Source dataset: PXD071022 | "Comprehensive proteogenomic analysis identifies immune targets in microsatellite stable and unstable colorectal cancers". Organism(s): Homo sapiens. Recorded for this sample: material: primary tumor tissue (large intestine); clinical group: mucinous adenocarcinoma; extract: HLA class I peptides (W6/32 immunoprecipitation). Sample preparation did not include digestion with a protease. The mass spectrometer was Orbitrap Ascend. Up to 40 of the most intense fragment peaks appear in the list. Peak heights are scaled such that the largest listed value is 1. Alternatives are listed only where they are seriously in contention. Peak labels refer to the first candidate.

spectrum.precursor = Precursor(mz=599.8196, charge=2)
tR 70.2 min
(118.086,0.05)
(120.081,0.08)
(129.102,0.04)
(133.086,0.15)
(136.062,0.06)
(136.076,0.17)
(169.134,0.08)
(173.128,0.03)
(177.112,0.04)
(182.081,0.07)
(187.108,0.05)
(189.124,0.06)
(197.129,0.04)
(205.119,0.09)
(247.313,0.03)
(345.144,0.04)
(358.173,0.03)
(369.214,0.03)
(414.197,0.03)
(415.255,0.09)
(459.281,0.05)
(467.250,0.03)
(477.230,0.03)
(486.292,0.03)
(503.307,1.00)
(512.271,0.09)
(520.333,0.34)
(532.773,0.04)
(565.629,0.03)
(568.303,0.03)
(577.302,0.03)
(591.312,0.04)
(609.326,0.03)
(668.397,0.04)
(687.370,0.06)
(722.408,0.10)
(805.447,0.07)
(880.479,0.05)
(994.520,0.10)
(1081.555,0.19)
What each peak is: 118.086: y1+ +V | 205.119: y2+ +S | 477.230: y5+ +TGN | 687.370: y7+ +PL | 197.129: b2+ +VP | 512.271: b5+ +VDT | 609.326: b6+ +P | 722.408: b7+ +L | 880.479: b9+ +TG | 994.520: b10+ +N | 1081.555: b11+ +S | 187.108: y2-H2O+ | 358.173: y4-H2O+ | 805.447: b8-H2O+ | 169.134: a2+ | 591.312: precursor-NH3++ | 369.214: int PLTG
Sequence: VPVDTPLTGNSV (very strong, 99%)
PTMs: none; Intensity explained: 31%; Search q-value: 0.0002; Organism: Homo sapiens; Stretches of unproven order: V1-P2, V3-T5, T8-G9